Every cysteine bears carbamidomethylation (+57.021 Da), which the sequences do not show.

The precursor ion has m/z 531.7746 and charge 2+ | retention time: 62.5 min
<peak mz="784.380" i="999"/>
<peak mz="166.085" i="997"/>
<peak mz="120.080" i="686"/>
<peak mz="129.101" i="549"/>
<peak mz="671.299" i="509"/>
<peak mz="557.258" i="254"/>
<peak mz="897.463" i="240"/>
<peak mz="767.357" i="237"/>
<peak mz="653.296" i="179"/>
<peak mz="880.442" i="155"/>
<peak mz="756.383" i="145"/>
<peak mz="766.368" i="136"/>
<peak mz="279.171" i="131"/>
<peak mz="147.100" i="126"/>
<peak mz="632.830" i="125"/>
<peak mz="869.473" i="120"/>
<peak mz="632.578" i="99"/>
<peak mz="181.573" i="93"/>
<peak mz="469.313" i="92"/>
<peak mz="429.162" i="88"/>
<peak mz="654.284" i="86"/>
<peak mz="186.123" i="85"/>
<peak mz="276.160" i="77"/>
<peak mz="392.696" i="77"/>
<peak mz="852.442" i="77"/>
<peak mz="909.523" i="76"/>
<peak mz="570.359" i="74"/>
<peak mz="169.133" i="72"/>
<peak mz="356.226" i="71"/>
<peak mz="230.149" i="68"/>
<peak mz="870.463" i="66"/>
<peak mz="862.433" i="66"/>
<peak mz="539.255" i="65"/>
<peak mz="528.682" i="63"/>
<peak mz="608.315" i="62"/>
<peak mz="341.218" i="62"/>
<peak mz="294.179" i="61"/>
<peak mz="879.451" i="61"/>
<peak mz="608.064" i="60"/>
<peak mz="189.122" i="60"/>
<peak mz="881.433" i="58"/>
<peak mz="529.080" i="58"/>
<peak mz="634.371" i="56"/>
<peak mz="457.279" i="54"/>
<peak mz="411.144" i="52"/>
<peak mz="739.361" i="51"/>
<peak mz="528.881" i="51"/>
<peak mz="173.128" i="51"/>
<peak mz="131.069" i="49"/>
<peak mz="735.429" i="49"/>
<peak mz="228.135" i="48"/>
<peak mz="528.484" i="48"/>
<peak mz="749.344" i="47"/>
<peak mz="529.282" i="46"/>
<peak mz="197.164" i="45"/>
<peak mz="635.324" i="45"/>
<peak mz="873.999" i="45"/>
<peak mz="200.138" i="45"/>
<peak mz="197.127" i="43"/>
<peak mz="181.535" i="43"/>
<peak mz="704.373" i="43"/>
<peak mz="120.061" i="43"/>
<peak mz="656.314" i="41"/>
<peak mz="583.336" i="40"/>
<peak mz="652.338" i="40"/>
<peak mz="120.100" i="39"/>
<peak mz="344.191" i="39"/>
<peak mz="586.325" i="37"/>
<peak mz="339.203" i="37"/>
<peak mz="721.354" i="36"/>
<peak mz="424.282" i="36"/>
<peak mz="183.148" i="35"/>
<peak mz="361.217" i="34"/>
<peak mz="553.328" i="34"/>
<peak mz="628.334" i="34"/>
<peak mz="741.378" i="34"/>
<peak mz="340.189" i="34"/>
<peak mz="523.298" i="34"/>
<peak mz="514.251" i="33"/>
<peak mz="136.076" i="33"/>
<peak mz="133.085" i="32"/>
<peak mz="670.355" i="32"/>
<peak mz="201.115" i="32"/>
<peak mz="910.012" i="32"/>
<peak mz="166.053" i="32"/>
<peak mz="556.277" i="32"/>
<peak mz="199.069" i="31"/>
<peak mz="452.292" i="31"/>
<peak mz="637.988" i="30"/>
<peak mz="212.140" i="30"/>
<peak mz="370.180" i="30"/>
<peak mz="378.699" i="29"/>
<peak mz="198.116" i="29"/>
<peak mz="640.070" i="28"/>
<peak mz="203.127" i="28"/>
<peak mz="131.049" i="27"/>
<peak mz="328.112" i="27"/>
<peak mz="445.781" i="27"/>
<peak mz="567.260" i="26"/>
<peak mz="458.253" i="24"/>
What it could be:
* [Gln->pyro-Glu]-QSETKNLLF (confidence 0.99)
Mods: cyclisation to pyroglutamate on the N-terminus | Formula: C48H75N11O16 | Precursor error: -4.4 ppm | Share of listed intensity explained: 60% | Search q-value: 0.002 | From protein: Lactotransferrin (LTF, P02788) | Protein positions: 654-662 | Residues the ladder does not order: Q1-S2
Labelled peaks:
  166.085 y1
  279.171 y2
  735.429 y6
  199.069 b2
  328.112 b3
  429.162 b4
  557.258 b5
  671.299 b6
  784.380 b7
  392.696 b7++
  897.463 b8
  411.144 b4-H2O
  539.255 b5-H2O
  653.296 b6-H2O
  654.284 b6-NH3
  766.368 b7-H2O
  767.357 b7-NH3
  879.451 b8-H2O
  880.442 b8-NH3
  756.383 a7
  869.473 a8
  200.138 internal NL-CO
  212.140 internal TK-H2O
  228.135 internal NL
  230.149 internal TK
  341.218 internal NLL
  344.191 internal TKN
  356.226 internal KNL
  469.313 internal KNLL
  120.080 Imm-F

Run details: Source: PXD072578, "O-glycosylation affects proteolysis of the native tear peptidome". The sample was sourced from Homo sapiens. Peptides analyzed as is, no protease digest. Note that the data were acquired on Orbitrap Eclipse with HCD fragmentation.